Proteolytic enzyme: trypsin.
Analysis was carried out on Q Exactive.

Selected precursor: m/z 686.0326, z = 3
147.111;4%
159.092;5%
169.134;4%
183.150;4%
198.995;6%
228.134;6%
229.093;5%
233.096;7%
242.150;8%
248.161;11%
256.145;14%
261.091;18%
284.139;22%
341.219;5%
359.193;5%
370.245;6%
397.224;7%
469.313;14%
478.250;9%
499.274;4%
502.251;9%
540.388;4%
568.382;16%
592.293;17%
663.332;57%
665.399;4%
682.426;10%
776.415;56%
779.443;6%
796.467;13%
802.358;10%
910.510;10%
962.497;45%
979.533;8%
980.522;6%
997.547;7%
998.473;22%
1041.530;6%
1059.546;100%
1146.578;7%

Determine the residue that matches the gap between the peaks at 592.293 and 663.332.
The gap is 71.039, which matches alanine (A), residue mass 71.037.

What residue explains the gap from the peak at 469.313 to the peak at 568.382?
For a gap of 99.069, the match is valine (V), with residue mass 99.068.

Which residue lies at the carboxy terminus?
K, lysine.

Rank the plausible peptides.
  KIQVVNNNSPWLANTETK, probability 99%

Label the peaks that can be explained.
147.111 = y1; 248.161 = y2; 478.250 = y4; 592.293 = y5; 663.332 = y6; 776.415 = y7; 962.497 = y8; 1059.546 = y9; 1146.578 = y10; 370.245 = b3; 469.313 = b4; 568.382 = b5; 682.426 = b6; 796.467 = b7; 910.510 = b8; 997.547 = b9; 499.274 = b9 2+; 359.193 = y3-H2O; 1041.530 = y9-H2O; 665.399 = b6-NH3; 779.443 = b7-NH3; 979.533 = b9-H2O; 980.522 = b9-NH3; 540.388 = a5; 228.134 = int(QV); 229.093 = int(NN); 242.150 = int(IQ); 256.145 = int(PW-CO); 284.139 = int(PW); 341.219 = int(IQV); 397.224 = int(PWL); 159.092 = imm W

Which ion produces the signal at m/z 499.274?
The peak at m/z 499.274 is assigned to b9 2+, which represents the first 9 residues (KIQVVNNNS), charge 2+.

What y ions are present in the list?
y1, y2, y4, y5, y6, y7, y8, y9 and y10.

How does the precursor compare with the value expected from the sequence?
The calculated m/z equals 686.0322; accordingly, the error equals +0.5 ppm.

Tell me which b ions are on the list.
b3, b4, b5, b6, b7, b8 and b9.